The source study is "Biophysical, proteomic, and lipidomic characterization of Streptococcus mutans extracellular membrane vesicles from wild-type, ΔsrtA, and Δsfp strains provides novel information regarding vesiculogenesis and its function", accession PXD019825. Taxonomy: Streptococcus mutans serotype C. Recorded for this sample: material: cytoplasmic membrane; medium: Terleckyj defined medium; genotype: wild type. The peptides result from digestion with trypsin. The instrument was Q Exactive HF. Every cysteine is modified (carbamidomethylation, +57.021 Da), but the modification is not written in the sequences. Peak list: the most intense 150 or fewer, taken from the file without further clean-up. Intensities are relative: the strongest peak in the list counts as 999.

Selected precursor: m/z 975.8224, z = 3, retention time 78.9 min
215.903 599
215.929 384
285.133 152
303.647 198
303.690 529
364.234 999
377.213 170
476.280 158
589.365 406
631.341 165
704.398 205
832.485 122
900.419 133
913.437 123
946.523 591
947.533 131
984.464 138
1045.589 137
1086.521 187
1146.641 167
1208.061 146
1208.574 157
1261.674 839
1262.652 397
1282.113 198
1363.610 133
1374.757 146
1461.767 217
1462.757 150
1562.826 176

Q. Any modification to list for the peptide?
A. Negative.

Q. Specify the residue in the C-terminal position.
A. Residue: arginine (R).

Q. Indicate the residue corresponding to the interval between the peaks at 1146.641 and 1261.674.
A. Observed 115.033, residue mass 115.027, matched to aspartate (D).

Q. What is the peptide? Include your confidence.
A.
1. ILHFDETGAYTDTSIDTVNKDIVTTR, 99%

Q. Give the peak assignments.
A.
377.213,y3 +TTR
476.280,y4 +V
589.365,y5 +I
704.398,y6 +D
832.485,y7 +K
946.523,y8 +N
1045.589,y9 +V
1146.641,y10 +T
1261.674,y11 +D
631.341,y11 2+
1374.757,y12 +I
1461.767,y13 +S
1562.826,y14 +T
1208.061,y22 2+
364.234,b3 +ILH
913.437,b8
984.464,b9 +A
1363.610,b12 +YTD
285.133,int. HF
947.533,y8 isotope

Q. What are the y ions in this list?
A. y3, y4, y5, y6, y7, y8, y9, y10, y11, y12, y13, y14 and y22.

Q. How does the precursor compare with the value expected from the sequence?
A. Using the theoretical m/z of 975.8207, one obtains an error of +1.7 ppm.